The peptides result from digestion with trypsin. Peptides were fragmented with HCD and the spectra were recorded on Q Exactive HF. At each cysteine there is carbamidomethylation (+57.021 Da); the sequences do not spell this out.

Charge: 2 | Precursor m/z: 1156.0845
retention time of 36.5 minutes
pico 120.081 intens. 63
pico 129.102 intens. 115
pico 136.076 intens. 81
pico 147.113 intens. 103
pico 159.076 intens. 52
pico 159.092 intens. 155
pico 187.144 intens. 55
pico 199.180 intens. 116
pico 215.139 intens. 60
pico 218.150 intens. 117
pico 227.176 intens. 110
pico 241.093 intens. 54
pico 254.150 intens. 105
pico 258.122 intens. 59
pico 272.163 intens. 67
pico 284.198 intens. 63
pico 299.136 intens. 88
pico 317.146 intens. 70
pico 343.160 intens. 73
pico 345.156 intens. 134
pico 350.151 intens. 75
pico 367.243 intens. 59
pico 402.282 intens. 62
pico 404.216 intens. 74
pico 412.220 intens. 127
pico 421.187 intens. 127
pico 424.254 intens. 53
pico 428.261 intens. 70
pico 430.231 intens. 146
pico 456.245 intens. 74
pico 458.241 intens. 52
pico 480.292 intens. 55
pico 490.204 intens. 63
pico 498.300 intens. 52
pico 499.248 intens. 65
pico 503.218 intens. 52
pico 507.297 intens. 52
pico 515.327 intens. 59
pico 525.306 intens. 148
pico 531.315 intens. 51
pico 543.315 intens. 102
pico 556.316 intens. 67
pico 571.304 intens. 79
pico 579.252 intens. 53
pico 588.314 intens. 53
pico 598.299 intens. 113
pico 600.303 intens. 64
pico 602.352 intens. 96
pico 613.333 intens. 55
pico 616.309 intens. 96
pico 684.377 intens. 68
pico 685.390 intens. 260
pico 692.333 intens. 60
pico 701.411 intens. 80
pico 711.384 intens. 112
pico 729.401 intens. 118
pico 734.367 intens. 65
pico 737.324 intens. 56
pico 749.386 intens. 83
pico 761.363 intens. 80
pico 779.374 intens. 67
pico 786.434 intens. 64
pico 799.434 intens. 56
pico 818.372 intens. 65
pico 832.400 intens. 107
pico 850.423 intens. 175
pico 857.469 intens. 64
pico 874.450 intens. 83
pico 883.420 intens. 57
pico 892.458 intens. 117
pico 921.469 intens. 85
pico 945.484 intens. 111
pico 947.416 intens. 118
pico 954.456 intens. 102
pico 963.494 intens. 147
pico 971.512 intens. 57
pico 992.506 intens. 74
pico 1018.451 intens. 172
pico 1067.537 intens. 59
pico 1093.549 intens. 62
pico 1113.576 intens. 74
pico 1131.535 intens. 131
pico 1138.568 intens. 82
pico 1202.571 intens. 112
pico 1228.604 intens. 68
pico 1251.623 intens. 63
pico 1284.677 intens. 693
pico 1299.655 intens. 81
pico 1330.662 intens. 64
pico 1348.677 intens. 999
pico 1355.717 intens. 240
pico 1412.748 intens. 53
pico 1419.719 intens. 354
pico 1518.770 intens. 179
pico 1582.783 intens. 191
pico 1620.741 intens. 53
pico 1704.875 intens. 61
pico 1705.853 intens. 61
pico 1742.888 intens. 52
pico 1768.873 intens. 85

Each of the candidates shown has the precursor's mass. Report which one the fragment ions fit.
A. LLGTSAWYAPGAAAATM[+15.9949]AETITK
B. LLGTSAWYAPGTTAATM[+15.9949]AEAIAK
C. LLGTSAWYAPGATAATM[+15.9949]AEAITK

B fits best. Match counts for b and y ions: 13 for A, 19 for B and 12 for C.

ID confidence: firm
Matched peaks: y1-H2O = 129.102; immonium Y = 136.076; y1 = 147.113; immonium W = 159.092; a2 = 199.180; y2 = 218.150; b2 = 227.176; int(LGT-H2O) = 254.150; int(LGT) = 272.163; b3 = 284.198; int(GTSA) = 317.146; int(SAW) = 345.156; int(AWY) = 421.187; int(PGTTAA) = 499.248; b6-H2O = 525.306; y5 = 531.315; b6 = 543.315; y6 = 602.352; y7-CH4SO = 685.390; b7-H2O = 711.384; b7 = 729.401; y7 = 749.386; y8-CH4SO = 786.434; y9-CH4SO = 857.469; b8-H2O = 874.450; b8 = 892.458; y9 = 921.469; b9-H2O = 945.484; b9 = 963.494; y10 = 992.506; y11 = 1093.549; y13 = 1251.623; y14-CH4SO = 1284.677; y14-H2O = 1330.662; y14 = 1348.677; y15-CH4SO = 1355.717; y15 = 1419.719; y16 = 1582.783; y17 = 1768.873